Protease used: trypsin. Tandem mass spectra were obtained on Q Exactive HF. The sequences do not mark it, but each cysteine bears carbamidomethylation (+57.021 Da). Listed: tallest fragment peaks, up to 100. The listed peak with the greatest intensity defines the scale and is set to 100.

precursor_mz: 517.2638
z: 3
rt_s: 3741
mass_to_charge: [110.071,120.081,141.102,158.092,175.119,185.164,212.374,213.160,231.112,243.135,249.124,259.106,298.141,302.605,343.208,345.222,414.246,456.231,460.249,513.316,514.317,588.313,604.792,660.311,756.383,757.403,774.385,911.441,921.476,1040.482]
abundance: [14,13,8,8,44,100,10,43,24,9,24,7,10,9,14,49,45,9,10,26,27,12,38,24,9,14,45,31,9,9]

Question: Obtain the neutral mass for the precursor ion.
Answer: Computed: 1548.770 Da. Method: (m/z − 1.00728) × 3.

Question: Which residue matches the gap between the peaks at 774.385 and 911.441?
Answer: Gap of 137.056 observed, consistent with residue mass 137.059 for histidine (H).

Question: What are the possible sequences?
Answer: VLEPAEHWQDGLR - very strong, 99%

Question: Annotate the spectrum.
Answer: 110.071 is imm. H | 158.092 is y1-NH3+ | 175.119 is y1+ | 185.164 is a2+ | 213.160 is b2+ | 243.135 is internal LE | 298.141 is internal EPA | 345.222 is y3+ | 456.231 is y7++ | 460.249 is y4+ | 588.313 is y5+ | 604.792 is y10++ | 660.311 is y11-H2O++ | 756.383 is y6-H2O+ | 774.385 is y6+ | 911.441 is y7+ | 1040.482 is y8+

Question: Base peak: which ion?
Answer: That peak, m/z 185.164, is a2+: the first 2 residues (VL), charge 1+, minus CO.

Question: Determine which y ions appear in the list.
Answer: y1, y3, y4, y5, y6, y7, y8 and y10.

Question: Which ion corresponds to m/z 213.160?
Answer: At m/z 213.160: b2+, corresponding to the first 2 residues (VL), charge 1+.